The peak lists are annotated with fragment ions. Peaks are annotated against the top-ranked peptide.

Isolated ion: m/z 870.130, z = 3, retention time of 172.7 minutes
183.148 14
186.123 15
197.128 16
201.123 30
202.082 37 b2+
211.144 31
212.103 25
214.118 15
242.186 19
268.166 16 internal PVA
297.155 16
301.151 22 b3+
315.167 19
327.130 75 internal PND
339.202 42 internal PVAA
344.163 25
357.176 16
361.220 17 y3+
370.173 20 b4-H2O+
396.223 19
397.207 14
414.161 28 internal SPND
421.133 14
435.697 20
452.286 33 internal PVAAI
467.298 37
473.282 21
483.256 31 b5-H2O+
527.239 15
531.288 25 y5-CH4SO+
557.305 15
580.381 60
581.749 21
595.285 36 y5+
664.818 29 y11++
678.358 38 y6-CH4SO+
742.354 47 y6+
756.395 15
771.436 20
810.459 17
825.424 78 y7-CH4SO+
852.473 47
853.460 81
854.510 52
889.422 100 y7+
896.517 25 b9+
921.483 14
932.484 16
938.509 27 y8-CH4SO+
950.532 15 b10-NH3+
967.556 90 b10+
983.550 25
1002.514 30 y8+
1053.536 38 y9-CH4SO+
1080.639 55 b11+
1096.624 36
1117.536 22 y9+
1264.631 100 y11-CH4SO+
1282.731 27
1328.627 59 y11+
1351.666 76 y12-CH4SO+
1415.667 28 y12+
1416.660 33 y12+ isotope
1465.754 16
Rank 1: SNVSLKPVAAIISPNDIFFSM(+15.99)VSR, probability 99%
Share of listed intensity explained: 60% | Bonds covered: 13 of 23 | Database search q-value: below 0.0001 | Taxon: Chlorobaculum tepidum | Order taken from the database: S1-N2, S4-A9, P14-N15, S20-M21, V22-R24

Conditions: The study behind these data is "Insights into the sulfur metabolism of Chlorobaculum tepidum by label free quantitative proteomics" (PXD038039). The sample originates from Chlorobaculum tepidum TLS. Proteins were cut into peptides with trypsin. Fragmentation was carried out by HCD.